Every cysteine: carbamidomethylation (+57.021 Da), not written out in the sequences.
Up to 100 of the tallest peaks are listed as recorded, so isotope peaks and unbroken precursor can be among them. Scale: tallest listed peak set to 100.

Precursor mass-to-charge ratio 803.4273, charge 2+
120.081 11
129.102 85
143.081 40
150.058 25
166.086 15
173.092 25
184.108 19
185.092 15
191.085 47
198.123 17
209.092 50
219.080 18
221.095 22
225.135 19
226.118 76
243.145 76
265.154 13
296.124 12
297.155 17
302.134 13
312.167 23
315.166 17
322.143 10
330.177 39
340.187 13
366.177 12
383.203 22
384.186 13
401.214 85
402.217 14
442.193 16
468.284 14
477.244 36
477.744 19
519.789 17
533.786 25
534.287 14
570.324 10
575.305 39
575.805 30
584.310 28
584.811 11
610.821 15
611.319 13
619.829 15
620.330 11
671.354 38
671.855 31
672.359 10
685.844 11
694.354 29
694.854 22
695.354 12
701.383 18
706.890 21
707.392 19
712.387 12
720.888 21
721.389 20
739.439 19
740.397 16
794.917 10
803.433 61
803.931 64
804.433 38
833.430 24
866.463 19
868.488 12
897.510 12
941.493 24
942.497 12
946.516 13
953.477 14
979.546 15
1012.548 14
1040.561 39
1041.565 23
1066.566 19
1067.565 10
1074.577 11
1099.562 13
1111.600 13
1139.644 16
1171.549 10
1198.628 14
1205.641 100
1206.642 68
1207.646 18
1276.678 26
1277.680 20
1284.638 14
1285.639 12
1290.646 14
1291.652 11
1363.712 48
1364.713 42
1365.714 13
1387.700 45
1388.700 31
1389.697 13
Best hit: NKSAPELKTGISDVF
Match probability: 0.99
Modified residues: none
Chemical formula: C71H116N18O24
Mass error: -0.6 ppm
Intensity explained: 47%
Backbone bonds with an ion: 9 of 14
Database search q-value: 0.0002
Protein match: Nucleolin (NCL, P19338)
Location: 317-331
Taxon: Homo sapiens
Neutral mass: 1604.840 Da
Stretches of unproven order: N1-K2, P5-E6, T9-I11, S12-D13
Assignments:
mz,ion
1205.641,y11
401.214,b4
226.118,b2-NH3
243.145,b2
1206.642,y11 M+1
803.931,p²⁺ M+1
803.433,p²⁺
1363.712,y13
1364.713,y13 M+1
330.177,b3
671.354,b13²⁺
804.433,p²⁺ M+2
671.855,b13²⁺ M+1
1276.678,y12
312.167,b3-H2O
383.203,b4-H2O
720.888,b14²⁺
1277.680,y12 M+1
721.389,b14²⁺ M+1
866.463,y8
225.135,b2-H2O
1207.646,y11 M+2
1139.644,b11
740.397,b7
166.086,y1
979.546,y9
468.284,int. PELK
402.217,b4 M+1
302.134,int. SDV
384.186,b4-NH3
1365.714,y13 M+2
265.154,y2
340.187,int. PEL
868.488,b8
120.081,immonium F
794.917,p-NH3²⁺
570.324,b11²⁺
672.359,b13²⁺ M+2

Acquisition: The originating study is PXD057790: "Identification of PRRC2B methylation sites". The sample derives from Homo sapiens. The protein sample was treated with chymotrypsin for digestion. Measured on Q Exactive (HCD).